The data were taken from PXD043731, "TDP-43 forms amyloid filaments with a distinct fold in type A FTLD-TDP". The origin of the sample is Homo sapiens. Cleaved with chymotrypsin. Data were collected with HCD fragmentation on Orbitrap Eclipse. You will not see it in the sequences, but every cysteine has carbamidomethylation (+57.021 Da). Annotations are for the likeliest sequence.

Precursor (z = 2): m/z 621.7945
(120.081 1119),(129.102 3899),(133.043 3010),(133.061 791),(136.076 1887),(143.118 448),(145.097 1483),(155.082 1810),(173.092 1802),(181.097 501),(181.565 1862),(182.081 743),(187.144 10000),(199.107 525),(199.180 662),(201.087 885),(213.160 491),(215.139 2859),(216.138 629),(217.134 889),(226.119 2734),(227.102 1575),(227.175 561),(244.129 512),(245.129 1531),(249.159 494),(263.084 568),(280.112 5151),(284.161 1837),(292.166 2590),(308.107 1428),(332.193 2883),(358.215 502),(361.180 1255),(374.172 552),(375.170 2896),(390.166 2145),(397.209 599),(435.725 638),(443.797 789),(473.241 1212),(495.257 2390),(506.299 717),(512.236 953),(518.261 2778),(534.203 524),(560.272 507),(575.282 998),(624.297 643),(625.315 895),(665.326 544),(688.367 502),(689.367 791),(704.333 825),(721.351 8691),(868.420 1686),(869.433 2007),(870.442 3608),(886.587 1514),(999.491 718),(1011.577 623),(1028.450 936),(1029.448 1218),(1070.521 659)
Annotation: 120.081 -> immonium F, 133.043 -> immonium C(cam), 136.076 -> immonium Y, 187.144 -> a2, 215.139 -> b2, 332.193 -> y3, 361.180 -> y6^2+, 374.172 -> int(FPE), 375.170 -> b3, 390.166 -> int(PEY), 495.257 -> y4, 518.261 -> int(PEYK), 534.203 -> int(CFPE), 575.282 -> int(PEYKG), 624.297 -> y5, 721.351 -> y6, 868.420 -> y7, 1028.450 -> y8
Putative IDs:
  TICFPEYKGQ [99%]
Modifications: only the fixed ones
Chemical formula: C56H83N13O17S
Backbone bonds with an ion: 6 of 9
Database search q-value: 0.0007
Species: Homo sapiens
Peptide ends: one end was not made by the enzyme